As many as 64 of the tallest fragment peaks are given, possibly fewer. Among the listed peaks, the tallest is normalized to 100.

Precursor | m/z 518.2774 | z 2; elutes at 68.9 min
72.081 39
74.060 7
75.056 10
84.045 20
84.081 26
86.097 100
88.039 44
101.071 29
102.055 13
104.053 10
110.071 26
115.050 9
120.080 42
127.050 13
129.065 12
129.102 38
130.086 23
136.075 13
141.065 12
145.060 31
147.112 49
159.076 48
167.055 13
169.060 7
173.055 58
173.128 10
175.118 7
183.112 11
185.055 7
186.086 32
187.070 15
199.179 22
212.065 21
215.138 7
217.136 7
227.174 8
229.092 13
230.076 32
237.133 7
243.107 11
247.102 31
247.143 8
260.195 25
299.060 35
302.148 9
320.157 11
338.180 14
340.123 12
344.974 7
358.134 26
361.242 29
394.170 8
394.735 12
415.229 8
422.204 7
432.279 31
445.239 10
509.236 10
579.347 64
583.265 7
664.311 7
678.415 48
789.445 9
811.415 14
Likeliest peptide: DGGQVFATLK
Probability: 99%
Chemical formula: C46H74N12O15
Theoretical neutral mass: 1034.5397 Da
Precursor error: +0.6 ppm
Intensity explained: 67%
Backbone bonds with an ion: 8 of 9
Measured neutral mass: 1034.540 Da
Assigned peaks: 86.097 is Imm-L/I; 579.347 is y5; 173.055 is b2; 147.112 is y1; 678.415 is y6; 88.039 is a1; 120.080 is Imm-F; 72.081 is Imm-V; 129.102 is y1-H2O; 230.076 is b3; 186.086 is internal GQ; 145.060 is a2; 432.279 is y4; 101.071 is Imm-Q; 361.242 is y3; 84.081 is Imm-K-NH3; 358.134 is b4; 260.195 is y2; 130.086 is y1-NH3; 212.065 is b3-H2O; 84.045 is Imm-Q-NH3; 340.123 is b4-H2O; 394.735 is y7-H2O^2+; 243.107 is internal GGQ; 320.157 is internal FAT; 302.148 is internal FAT-H2O; 789.445 is y7-NH3; 115.050 is internal GG; 247.143 is internal VF; 215.138 is internal TL; 74.060 is Imm-T

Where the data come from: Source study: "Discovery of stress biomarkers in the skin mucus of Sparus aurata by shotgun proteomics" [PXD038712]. The sample derives from Sparus aurata. Recorded for this sample: material: skin mucus; treatment: hypoxia. Digestion was done with trypsin. What were the spectra measured on? Q Exactive.